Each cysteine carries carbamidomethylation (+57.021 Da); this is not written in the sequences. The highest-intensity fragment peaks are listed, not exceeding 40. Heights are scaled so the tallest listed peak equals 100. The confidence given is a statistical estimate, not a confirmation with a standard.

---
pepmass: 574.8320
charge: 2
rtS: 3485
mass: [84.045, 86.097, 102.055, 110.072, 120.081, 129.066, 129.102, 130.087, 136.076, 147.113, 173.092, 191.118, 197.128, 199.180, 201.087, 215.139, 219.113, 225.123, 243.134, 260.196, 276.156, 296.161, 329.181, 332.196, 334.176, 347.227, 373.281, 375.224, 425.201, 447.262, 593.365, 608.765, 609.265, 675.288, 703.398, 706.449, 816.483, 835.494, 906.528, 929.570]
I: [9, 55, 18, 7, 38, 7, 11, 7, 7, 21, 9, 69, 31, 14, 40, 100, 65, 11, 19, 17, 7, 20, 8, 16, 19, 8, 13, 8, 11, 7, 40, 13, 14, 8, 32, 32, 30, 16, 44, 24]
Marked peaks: 147.113 [y1 +K] | 260.196 [y2 +L] | 373.281 [y3 +L] | 593.365 [y5 +GY] | 706.449 [y6 +I] | 835.494 [y7 +E] | 906.528 [y8 +A] | 243.134 [b2 +EI] | 129.102 [y1-H2O] | 130.087 [y1-NH3] | 225.123 [b2-H2O] | 296.161 [b3-H2O] | 425.201 [b4-H2O] | 102.055 [a1] | 215.139 [a2] | 173.092 [internal AE-CO] | 201.087 [internal AE] | 334.176 [internal IGY] | 447.262 [internal IGYL] | 84.045 [imm E-H2O] | 86.097 [imm L/I] | 136.076 [imm Y]
Peptide: EIAEIGYLLK - very high, 99%
Mods: none
Chemical formula: C54H89N11O16
Monoisotopic mass: 1147.6489 Da
Error: +0.5 ppm
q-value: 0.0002
Protein: Titin (PSYICH_LOCUS13790, A0A9P0D7V0)
Position in protein: 2974-2983
Organism: Psylliodes chrysocephalus
Neutral mass: 1147.649 Da
Residues whose order the peaks leave open: E1-I2, G6-Y7

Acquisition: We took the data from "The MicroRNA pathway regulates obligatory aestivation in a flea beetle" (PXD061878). Sample species: Psylliodes chrysocephalus. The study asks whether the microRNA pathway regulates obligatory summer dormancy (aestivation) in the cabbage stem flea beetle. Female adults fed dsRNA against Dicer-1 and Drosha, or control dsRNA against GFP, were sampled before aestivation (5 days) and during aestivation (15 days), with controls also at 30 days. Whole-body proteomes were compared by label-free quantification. Recorded for this sample: material: whole body, adult females (pool of 4). Proteins were proteolysed with trypsin. Instrument: Q Exactive; fragmentation: HCD.